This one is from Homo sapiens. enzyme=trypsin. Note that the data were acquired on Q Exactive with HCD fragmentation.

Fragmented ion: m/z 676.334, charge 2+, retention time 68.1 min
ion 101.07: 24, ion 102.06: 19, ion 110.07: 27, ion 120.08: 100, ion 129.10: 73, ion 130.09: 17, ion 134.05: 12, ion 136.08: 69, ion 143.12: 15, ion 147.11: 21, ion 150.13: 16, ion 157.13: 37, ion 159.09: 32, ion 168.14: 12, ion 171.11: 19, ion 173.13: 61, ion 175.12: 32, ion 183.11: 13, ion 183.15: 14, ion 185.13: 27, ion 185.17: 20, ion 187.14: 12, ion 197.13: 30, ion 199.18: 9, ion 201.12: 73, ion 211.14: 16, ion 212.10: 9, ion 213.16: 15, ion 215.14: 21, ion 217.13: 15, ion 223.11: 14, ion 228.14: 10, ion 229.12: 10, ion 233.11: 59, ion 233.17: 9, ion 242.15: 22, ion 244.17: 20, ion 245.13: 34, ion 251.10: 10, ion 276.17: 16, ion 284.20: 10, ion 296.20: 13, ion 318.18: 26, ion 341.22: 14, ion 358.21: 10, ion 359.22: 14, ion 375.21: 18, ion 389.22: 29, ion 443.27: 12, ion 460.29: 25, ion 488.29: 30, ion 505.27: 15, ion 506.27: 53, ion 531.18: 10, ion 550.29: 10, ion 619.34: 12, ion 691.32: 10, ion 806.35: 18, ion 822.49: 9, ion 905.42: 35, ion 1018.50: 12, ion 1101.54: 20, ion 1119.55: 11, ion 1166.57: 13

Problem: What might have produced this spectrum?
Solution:
#1 FKNWDDVLTVD - 99%

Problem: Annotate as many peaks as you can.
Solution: {"120.08": "F immonium", "134.05": "y1", "159.09": "W immonium", "233.11": "y2", "276.17": "b2", "531.18": "NWDD internal", "691.32": "b5", "806.35": "b6", "905.42": "b7", "1018.50": "b8", "1101.54": "b9-H2O", "1119.55": "b9"}

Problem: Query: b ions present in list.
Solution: b2, b5, b6, b7, b8 and b9.

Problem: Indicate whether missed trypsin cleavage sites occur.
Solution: 1 (after K2).